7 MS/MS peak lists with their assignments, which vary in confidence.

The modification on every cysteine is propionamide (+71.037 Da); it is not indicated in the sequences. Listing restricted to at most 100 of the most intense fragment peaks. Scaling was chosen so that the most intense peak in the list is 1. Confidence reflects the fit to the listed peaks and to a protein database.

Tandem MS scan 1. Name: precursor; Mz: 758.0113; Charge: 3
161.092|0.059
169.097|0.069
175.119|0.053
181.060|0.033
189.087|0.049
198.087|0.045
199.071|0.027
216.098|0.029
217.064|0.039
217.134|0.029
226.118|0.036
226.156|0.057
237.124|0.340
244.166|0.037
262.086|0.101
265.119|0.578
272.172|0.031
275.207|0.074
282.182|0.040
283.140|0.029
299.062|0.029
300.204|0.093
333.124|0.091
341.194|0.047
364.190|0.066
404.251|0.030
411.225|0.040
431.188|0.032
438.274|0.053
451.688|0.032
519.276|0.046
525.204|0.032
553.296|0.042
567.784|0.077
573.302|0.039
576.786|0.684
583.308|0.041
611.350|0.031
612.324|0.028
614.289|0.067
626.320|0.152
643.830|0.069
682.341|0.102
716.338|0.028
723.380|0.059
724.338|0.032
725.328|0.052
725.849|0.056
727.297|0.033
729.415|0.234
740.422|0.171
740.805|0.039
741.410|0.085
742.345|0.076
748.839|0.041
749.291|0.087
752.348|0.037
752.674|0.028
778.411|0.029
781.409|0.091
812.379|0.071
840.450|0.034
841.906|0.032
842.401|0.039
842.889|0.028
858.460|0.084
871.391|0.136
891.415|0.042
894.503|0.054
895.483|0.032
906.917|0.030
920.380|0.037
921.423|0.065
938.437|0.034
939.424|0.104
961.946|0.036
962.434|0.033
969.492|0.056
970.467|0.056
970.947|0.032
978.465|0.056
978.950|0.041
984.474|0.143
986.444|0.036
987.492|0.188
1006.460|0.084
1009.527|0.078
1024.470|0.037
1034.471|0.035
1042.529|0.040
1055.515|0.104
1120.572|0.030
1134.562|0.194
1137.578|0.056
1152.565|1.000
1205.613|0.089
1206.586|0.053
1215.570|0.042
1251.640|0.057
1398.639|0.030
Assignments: -
Best candidate: not identified
Measured neutral mass: 2271.012 Da

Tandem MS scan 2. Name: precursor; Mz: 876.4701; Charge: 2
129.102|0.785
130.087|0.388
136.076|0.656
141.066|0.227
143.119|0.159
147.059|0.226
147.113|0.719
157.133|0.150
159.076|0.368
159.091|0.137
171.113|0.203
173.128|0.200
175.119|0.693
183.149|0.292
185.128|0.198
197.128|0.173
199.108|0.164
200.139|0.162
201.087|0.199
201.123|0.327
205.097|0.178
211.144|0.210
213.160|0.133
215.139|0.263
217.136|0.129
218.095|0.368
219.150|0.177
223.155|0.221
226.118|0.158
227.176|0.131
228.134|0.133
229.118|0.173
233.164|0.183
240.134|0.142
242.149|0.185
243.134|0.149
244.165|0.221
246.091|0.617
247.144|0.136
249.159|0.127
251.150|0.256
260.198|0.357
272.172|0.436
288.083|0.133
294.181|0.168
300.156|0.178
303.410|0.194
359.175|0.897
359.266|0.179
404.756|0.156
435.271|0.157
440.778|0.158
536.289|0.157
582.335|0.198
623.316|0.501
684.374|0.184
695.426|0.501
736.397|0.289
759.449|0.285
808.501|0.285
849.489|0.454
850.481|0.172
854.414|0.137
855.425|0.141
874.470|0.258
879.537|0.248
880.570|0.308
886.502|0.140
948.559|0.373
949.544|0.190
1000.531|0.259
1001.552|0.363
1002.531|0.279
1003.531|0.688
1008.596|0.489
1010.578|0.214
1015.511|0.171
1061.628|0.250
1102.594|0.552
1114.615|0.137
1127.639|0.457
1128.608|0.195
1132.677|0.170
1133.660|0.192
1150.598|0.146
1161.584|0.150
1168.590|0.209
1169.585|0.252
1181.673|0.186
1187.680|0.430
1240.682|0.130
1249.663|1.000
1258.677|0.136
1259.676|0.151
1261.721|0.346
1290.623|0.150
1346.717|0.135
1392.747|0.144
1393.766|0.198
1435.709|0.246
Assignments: 129.102 (y1-H2O) | 130.087 (y1-NH3) | 147.059 (a1) | 147.113 (y1) | 218.095 (a2) | 246.091 (b2) | 294.181 (y2) | 359.175 (b3) | 536.289 (y4) | 623.316 (y5) | 736.397 (y6) | 849.489 (y7) | 948.559 (y8) | 1061.628 (y9) | 1128.608 (b10) | 1132.677 (y10) | 1261.721 (y11) | 1392.747 (y12)
Best candidate: CALMEALVLISNQFK as its M+1 isotope
ID confidence: confident, 99%
Share of listed intensity explained: 26%; Source protein: Exportin-5 (XPO5, Q9HAV4); Protein's organism: Homo sapiens; Measured neutral mass: 1750.926 Da (M+1 peak)

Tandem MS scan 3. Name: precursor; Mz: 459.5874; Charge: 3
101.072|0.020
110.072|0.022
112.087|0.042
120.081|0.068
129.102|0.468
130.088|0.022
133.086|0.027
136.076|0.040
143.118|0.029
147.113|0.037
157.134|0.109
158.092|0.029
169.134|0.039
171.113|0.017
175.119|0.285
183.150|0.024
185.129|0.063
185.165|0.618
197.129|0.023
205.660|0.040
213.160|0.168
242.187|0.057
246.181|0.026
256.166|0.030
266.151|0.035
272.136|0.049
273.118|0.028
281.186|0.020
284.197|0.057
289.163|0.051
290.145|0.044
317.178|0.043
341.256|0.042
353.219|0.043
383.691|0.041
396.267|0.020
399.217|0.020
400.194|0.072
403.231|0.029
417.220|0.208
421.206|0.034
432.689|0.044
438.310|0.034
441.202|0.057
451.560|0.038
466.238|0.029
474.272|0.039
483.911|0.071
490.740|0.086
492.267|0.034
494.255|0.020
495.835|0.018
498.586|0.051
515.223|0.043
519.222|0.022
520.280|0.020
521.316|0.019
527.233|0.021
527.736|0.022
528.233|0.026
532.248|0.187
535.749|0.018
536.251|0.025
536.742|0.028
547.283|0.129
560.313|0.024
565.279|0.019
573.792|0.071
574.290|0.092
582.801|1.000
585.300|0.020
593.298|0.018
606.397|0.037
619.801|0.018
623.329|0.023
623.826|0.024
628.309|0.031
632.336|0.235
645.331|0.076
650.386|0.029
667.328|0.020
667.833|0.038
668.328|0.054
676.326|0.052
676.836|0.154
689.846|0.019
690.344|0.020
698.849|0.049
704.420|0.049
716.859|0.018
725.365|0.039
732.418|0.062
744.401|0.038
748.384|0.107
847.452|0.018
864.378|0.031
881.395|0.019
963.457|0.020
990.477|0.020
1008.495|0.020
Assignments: 101.072 (immonium Q) | 112.087 (immonium R-NH3) | 143.118 (int(VA-CO)) | 157.134 (int(AI-CO)) | 158.092 (y1-NH3) | 171.113 (int(VA)) | 175.119 (y1) | 185.129 (int(AI)) | 185.165 (a2) | 213.160 (b2) | 272.136 (y2-NH3) | 284.197 (b3) | 289.163 (y2) | 400.194 (y3-NH3) | 417.220 (y3) | 421.206 (int(AIVD[Cation:Na])) | 432.689 (y7-NH3²⁺) | 441.202 (y7²⁺) | 490.740 (y8²⁺) | 515.223 (y4-NH3) | 532.248 (y4) | 547.283 (y9²⁺) | 573.792 (y10-H2O²⁺) | 574.290 (y10-NH3²⁺) | 582.801 (y10²⁺) | 623.329 (y11-H2O²⁺) | 623.826 (y11-NH3²⁺) | 628.309 (y5-NH3) | 632.336 (y11²⁺) | 645.331 (y5) | 732.418 (b7) | 744.401 (y6) | 864.378 (y7-NH3) | 963.457 (y8-NH3)
Best candidate: LVAIVDVIDQNR, carrying a sodium ion in place of a proton (+21.982 Da) at an undetermined site
ID confidence: probable, 90%
Source protein: Large ribosomal subunit protein eL14 (RPL14, P50914); Protein's organism: Homo sapiens; Measured neutral mass: 1375.740 Da

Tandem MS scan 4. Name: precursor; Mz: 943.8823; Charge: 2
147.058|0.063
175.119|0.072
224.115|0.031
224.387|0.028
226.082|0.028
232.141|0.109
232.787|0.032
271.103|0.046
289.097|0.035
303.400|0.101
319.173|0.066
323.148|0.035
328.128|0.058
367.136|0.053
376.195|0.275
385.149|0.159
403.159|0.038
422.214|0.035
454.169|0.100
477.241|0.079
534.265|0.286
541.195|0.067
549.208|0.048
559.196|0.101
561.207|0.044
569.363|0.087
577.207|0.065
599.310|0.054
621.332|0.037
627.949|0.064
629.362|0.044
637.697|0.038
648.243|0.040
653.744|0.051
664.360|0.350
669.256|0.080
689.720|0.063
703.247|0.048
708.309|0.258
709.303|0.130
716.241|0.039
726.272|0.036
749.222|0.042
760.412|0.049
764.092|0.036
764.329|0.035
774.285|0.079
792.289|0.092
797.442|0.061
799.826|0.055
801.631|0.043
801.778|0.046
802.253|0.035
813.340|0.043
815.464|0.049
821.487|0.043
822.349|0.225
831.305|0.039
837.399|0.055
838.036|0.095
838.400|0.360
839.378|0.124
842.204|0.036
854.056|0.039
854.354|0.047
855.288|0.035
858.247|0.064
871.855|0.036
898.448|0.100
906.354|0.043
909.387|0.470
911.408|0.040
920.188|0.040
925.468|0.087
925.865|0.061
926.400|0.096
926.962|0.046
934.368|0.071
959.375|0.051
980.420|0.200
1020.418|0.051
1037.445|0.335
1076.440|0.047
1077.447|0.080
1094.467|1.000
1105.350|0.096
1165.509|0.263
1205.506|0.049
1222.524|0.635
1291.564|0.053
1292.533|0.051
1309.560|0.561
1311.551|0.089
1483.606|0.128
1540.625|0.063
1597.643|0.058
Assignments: 175.119 (y1) | 232.141 (y2) | 271.103 (b4-H2O) | 289.097 (int(NC)) | 319.173 (y3) | 328.128 (b5-H2O) | 376.195 (y4) | 385.149 (b6-H2O) | 403.159 (b6) | 477.241 (y5) | 534.265 (y6) | 549.208 (a7) | 559.196 (b7-H2O) | 577.207 (b7) | 703.247 (b9-H2O) | 708.309 (y7) | 774.285 (b10-H2O) | 792.289 (b10) | 822.349 (y8) | 831.305 (b11-H2O) | 909.387 (y9) | 934.368 (prec-H2O²⁺) | 959.375 (b13-H2O) | 980.420 (y10) | 1020.418 (y11-NH3) | 1037.445 (y11) | 1077.447 (y12-NH3) | 1094.467 (y12) | 1165.509 (y13) | 1205.506 (y14-NH3) | 1222.524 (y14) | 1292.533 (y15-NH3) | 1309.560 (y15) | 1483.606 (y16) | 1540.625 (y17) | 1597.643 (y18)
Best candidate: SGGSGGCSGAGGASNCGTGSGR as its M+1 isotope
ID confidence: confident, 99%
Share of listed intensity explained: 61%; Source protein: Signal peptidase complex subunit 2 (SPCS2, Q15005); Protein's organism: Homo sapiens; Measured neutral mass: 1885.750 Da (M+1 peak)

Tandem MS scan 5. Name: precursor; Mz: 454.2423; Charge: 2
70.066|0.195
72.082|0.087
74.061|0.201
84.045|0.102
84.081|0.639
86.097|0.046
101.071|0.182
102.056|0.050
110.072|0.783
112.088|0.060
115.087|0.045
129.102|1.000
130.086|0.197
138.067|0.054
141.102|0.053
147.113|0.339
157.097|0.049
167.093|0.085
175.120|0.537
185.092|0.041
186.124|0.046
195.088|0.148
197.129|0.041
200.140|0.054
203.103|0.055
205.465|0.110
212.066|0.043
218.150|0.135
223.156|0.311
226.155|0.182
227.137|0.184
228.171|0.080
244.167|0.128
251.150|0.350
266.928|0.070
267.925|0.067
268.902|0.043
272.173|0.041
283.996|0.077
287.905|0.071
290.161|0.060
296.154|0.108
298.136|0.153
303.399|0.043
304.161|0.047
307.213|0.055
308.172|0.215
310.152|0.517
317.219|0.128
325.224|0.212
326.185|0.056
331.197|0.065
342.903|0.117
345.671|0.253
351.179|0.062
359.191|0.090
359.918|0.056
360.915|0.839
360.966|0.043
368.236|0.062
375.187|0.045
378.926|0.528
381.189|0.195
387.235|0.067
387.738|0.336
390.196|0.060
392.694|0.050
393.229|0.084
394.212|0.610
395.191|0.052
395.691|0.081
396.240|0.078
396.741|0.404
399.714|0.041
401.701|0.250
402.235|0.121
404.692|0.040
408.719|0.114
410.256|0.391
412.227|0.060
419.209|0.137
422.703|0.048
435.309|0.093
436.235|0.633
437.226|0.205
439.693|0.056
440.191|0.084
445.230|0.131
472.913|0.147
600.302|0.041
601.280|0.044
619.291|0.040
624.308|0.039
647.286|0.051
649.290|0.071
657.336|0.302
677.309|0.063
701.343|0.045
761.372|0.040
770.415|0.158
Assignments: -
Best candidate: not identified
Measured neutral mass: 906.470 Da

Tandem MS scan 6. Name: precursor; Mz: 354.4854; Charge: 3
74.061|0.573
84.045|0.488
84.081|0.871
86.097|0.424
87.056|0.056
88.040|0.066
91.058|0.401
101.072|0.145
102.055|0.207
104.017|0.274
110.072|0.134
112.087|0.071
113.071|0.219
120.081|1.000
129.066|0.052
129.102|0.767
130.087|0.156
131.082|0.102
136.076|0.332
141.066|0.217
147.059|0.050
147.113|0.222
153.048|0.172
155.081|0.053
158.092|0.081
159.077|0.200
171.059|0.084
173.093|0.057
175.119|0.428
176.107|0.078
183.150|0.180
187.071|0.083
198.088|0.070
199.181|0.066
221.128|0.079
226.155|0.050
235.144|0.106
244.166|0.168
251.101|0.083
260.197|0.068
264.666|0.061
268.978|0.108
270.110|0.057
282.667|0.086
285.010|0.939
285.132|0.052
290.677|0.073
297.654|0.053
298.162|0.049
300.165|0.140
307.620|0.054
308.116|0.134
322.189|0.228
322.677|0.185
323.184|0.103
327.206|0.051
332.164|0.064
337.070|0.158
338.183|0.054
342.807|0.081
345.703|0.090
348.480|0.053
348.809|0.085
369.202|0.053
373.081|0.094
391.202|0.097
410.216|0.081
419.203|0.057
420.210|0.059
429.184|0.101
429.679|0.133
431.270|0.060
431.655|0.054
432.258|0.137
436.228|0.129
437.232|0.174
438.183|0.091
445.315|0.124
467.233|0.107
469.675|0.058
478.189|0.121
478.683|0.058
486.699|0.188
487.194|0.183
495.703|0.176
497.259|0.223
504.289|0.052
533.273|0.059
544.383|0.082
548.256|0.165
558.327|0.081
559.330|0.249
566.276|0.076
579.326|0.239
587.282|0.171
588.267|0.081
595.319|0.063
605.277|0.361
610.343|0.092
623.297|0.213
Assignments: -
Best candidate: unknown
Measured neutral mass: 1060.434 Da

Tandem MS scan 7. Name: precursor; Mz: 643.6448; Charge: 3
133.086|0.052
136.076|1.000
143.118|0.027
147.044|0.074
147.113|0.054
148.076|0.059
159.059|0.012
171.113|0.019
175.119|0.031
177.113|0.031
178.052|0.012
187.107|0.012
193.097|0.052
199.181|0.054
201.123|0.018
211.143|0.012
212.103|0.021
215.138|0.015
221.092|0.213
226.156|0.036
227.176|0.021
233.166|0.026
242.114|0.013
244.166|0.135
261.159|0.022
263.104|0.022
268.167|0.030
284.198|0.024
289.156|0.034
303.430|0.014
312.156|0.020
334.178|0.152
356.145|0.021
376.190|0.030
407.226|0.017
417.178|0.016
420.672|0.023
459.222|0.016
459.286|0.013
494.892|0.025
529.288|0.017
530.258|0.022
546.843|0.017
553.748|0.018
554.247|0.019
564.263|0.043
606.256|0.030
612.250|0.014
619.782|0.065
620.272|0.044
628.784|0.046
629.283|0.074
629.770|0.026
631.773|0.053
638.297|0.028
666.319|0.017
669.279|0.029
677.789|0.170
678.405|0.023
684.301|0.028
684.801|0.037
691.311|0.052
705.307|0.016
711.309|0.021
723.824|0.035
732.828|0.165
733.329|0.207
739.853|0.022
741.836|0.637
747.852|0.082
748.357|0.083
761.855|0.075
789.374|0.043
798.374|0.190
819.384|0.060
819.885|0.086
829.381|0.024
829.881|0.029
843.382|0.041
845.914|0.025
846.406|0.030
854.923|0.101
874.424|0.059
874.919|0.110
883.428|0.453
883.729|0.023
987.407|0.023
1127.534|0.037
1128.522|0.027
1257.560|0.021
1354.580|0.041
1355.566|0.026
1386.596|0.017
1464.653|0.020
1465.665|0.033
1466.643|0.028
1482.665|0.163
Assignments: -
Best candidate: unidentified
Measured neutral mass: 1927.913 Da

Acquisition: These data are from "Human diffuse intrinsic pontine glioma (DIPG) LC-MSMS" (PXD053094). The sample was obtained from Homo sapiens. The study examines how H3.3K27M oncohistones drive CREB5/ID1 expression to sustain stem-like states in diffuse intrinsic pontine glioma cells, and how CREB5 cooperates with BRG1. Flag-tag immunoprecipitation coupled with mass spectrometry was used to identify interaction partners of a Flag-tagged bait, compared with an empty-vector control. Experimental condition: material: anti-Flag immunoprecipitate from whole-cell lysate; extract: Flag affinity pull-down, SDS-PAGE gel bands. The proteins were cleaved with trypsin. MS/MS on Q Exactive HF, fragmentation by HCD.